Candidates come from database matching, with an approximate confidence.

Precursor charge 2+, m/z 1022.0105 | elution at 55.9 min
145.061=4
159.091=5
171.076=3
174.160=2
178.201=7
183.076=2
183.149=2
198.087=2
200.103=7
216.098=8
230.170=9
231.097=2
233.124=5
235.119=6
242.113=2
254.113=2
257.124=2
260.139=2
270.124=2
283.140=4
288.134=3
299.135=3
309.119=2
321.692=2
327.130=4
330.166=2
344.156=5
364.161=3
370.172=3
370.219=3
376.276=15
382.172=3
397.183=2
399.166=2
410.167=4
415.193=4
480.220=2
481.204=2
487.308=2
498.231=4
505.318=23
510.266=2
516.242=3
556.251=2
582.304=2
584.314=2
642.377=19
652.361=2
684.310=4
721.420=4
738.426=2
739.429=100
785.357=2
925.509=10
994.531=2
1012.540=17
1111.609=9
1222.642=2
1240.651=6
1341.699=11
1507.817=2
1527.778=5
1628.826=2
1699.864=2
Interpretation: SGAQATWTEVSWPHEK(+229.16) (confidence 99%)
PTMs: a TMT 6/10/11-plex tag on K16 | Precursor error: +0.2 ppm | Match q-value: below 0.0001 | Protein match: Hemopexin (Hpx, Q91X72)
Peak identities: 739.429 [y4], 505.318 [y2], 642.377 [y3], 1012.540 [y6], 376.276 [y1], 1341.699 [y9], 925.509 [y5], 1111.609 [y7], 230.170 [cleaved tag], 216.098 [b3], 200.103 [internal AQ], 1240.651 [y8], 235.119 [internal PH], 344.156 [b4], 1527.778 [y10], 159.091 [Imm-W], 415.193 [b5], 498.231 [b6-H2O], 684.310 [b7-H2O], 327.130 [b4-NH3], 721.420 [y4-H2O], 145.061 [b2], 288.134 [internal TW], 516.242 [b6], 364.161 [internal PHE], 270.124 [internal TW-H2O], 487.308 [y2-H2O], 231.097 [internal TE], 1628.826 [y11], 1222.642 [y8-H2O], 397.183 [b5-H2O], 785.357 [b8-H2O], 257.124 [internal GAQ], 198.087 [b3-H2O], 1699.864 [y12], 260.139 [internal TW-CO], 994.531 [y6-H2O], 330.166 [internal TEV]

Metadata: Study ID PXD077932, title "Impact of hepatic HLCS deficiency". Sample source (organism): Mus musculus. Experimental condition: run type: fraction series; material: liver; genotype: Hlcs floxed; time: 24 h fasted; tmt mix: eGFP-injected control and iCre-injected Hlcs liver knockout; fraction: 16. The proteins underwent trypsin digestion. Data were collected with HCD fragmentation on Orbitrap Fusion Lumos.